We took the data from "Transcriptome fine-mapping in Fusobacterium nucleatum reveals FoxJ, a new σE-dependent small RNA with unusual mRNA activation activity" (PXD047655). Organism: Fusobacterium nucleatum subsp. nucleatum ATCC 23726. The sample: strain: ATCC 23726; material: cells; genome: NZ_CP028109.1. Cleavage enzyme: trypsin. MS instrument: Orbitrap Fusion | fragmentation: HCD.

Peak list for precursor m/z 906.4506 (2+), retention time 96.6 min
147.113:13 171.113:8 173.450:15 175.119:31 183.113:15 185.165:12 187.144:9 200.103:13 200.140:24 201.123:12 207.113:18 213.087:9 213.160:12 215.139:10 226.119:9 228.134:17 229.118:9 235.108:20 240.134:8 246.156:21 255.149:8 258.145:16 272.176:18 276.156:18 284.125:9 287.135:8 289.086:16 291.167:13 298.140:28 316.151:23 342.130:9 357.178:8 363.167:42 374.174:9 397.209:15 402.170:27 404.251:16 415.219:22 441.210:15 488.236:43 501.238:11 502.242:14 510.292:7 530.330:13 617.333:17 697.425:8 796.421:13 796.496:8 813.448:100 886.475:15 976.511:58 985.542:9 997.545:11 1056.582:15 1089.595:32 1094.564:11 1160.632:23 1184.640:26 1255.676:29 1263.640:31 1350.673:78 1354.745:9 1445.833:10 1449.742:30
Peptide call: YAQVSCALYPGELIER
Est. probability: 99%
PTMs: none
Error: -3.2 ppm
Matched intensity: 47%
Backbone bonds with an ion: 10 of 15
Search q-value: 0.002
Order taken from the database: Y1-A2, P10-E12, L13-E15
Peak annotations:
m/z 813.448: y(7)
m/z 1350.673: y(12)
m/z 976.511: y(8)
m/z 363.167: b(3)
m/z 1089.595: y(9)
m/z 175.119: y(1)
m/z 1263.640: y(11)
m/z 1449.742: y(13)
m/z 200.140: int QV-CO
m/z 1160.632: y(10)
m/z 235.108: b(2)
m/z 207.113: a(2)
m/z 228.134: int QV
m/z 397.209: int PGEL
m/z 530.330: y(4)
m/z 200.103: int AQ
m/z 796.421: y(7)-NH3
m/z 284.125: int PGE
m/z 287.135: y(2)-NH3
m/z 510.292: int PGELI